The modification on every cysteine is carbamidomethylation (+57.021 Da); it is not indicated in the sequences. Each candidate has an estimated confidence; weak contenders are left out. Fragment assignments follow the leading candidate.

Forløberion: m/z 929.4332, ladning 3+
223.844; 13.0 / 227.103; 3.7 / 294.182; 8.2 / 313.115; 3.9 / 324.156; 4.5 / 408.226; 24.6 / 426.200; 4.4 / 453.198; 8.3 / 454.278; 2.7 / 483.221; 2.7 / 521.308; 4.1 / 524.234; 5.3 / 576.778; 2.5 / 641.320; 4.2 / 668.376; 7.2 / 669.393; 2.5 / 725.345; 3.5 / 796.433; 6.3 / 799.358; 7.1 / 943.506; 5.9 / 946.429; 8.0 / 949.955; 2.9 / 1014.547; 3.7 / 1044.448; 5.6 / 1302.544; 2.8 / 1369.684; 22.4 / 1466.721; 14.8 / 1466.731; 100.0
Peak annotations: y2 +FK 294.18, y3 +N 408.23, y4 +I 521.31, y5 +F 668.38, y6 +Q 796.43, y7 +F 943.51, y8 +A 1014.55, y11 +PEE 1369.68, y12 +P 1466.73, b11 1044.45, b6-H2O 483.22, b8-H2O 725.35, b13-H2O 1302.54, EP internal 227.10, EPP internal 324.16, EPPE internal 453.20, PPEEA internal 524.23
Call: AVEGGSIEDADFEPPEEAFQFINFK, 0.90
Formula: C127H180N28O43
Theoretical neutral mass: 2785.2759 Da
Precursor error: +0.7 ppm
Explained intensity: 77%
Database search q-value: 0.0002
Protein match: Argininosuccinate synthase (argG, A0A060HL48)
Residues: 190-214
Measured neutral mass: 2785.278 Da

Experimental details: The origin of the sample is Nitrososphaera viennensis EN76. Recorded for this sample: strain: EN76; material: cells; treatment: copper limitation (TETA chelator); time: 13 days; extract: TRIzol protein extract. The protease here was trypsin. Acquired on Q Exactive Plus. These are deconvoluted peaks, so an ion of higher charge, the precursor included, can appear at its 1+ m/z.